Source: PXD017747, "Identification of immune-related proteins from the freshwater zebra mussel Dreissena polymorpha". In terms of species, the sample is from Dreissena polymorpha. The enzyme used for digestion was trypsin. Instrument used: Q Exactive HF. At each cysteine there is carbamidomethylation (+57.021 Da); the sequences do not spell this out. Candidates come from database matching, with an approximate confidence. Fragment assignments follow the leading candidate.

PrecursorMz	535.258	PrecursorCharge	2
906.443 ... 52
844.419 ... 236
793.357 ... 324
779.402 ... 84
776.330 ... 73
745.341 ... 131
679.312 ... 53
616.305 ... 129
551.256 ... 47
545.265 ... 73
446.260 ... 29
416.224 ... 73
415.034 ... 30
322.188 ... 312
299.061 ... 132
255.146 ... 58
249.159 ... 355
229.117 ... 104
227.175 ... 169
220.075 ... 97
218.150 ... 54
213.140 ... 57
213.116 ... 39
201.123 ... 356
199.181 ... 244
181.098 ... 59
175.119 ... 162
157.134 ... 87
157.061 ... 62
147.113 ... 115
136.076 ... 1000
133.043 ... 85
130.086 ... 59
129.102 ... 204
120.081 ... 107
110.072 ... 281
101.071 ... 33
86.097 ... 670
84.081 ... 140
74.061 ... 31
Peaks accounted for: Y immonium (136.076), L/I immonium (86.097), a2+ (249.159), y6+ (793.357), y2+ (322.188), y1+ (175.119), F immonium (120.081), y6-NH3+ (776.330), y5+ (679.312), y7+ (906.443), y4+ (551.256), Q immonium (101.071)
Best hit: YLNQNDFR (prob. 0.99)
Modified residues: none
Chemical formula: C47H68N14O15
Bonds covered: 6 of 7
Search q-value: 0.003
Protein match: VWFD domain-containing protein (DPMN_056666, A0A9D4HTT9)
Position in protein: 212-219
Organism: Dreissena polymorpha
Measured neutral mass: 1068.501 Da
Order not shown by the fragments: N5-D6
Likely co-fragmented peptide: LLVEAEGSPR, 2+, precursor 535.80. Ions: b2+ (227.175), y4+ (416.224), y5+ (545.265), y6+ (616.305), y7+ (745.341), y8+ (844.419)